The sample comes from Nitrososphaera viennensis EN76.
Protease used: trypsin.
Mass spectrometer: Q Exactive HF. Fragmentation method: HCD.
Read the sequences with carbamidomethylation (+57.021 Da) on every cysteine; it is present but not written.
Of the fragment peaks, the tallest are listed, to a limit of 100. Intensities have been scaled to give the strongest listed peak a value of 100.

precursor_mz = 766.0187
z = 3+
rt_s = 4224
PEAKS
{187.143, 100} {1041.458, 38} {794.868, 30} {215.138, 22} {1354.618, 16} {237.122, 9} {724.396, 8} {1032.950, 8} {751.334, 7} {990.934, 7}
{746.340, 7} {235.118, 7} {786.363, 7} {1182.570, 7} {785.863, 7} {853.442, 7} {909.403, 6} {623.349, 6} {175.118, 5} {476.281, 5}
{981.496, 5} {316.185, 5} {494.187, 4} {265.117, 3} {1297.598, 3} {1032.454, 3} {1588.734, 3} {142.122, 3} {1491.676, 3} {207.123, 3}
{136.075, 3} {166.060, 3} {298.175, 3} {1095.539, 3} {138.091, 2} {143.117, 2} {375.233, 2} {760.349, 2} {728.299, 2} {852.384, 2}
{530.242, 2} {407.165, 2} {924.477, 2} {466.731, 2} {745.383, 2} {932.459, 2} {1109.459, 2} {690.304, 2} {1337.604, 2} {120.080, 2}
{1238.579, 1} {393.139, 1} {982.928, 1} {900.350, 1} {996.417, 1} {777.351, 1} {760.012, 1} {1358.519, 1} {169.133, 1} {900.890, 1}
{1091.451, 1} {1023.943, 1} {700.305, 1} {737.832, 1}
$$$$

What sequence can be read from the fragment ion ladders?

The uncharged mass of the precursor at m/z 766.0187 (3+) is 2295.034 Da.

y ladder as read from the C-terminus, with water plus a proton (19.018) as the base:
y1 175.118: +156.100 = R
y3 375.233: +200.115 = maybe L/I + S, or T + V; order not shown
y4 476.281: +101.048 = T
y5 623.349: +147.068 = F
y6 724.396: +101.047 = T
y7 853.442: +129.046 = E
y8 924.477: +71.035 = A
y9 981.496: +57.019 = G
y10 1095.539: +114.043 = N
y11 1182.570: +87.031 = S
y12 1297.598: +115.028 = D
y13 1354.618: +57.020 = G
y14 1491.676: +137.058 = H
y15 1588.734: +97.058 = P
From the final y ion to the full peptide (MH+): 707.31 = a gap (residues unknown)

In the b series, reading runs from the N-terminus and begins at a proton (1.007):
b2 215.138: +214.131 = maybe L/I + T; order not shown
b3 316.185: +101.047 = T

b 316.185 plus y 1588.734 differs from the neutral mass plus two protons by 392.13 = a gap (residues unknown)

These singly charged ions give only part of the sequence: [gap 214.131]T[gap 392.13]PHGDSNGAETFT[gap 200.115]R.

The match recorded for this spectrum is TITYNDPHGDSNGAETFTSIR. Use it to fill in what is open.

214.131 Da is TI, whose residues add up to 214.132.
392.13 Da is YND, whose residues add up to 392.133.
200.115 Da is SI, whose residues add up to 200.116.
Calculated mass 2295.040 Da; observed 2295.034 Da.

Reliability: high
Fragment matches:
| m/z | ion |
|---|---|
| 187.14 | a2 |
| 1041.46 | y19++ |
| 794.87 | y15++ |
| 215.14 | b2 |
| 1354.62 | y13 |
| 237.12 | internal TY-CO |
| 724.40 | y6 |
| 1032.95 | y19-NH3++ |
| 990.93 | y18++ |
| 746.34 | y14++ |
| 235.12 | internal PH |
| 786.36 | y15-H2O++ iso1 |
| 1182.57 | y11 |
| 785.86 | y15-H2O++ |
| 853.44 | y7 |
| 909.40 | y17++ |
| 623.35 | y5 |
| 175.12 | y1 |
| 476.28 | y4 |
| 981.50 | y9 |
| 316.19 | b3 |
| 494.19 | internal TYND |
| 265.12 | internal TY |
| 1297.60 | y12 |
| 1032.45 | y19-H2O++ |
| 1588.73 | y15 |
| 1491.68 | y14 |
| 207.12 | internal PH-CO |
| 136.08 | Imm-Y |
| 298.18 | b3-H2O |
| 1095.54 | y10 |
| 375.23 | y3 |
| 760.35 | p-NH3+++ |
| 852.38 | y16++ |
| 407.17 | internal DPHG |
| 924.48 | y8 |
| 690.30 | b6-H2O |
| 120.08 | Imm-F |
| 393.14 | internal YND |
| 996.42 | b19-NH3++ |
| 760.01 | p-H2O+++ |
| 900.89 | y17-NH3++ |
| 737.83 | y14-NH3++ |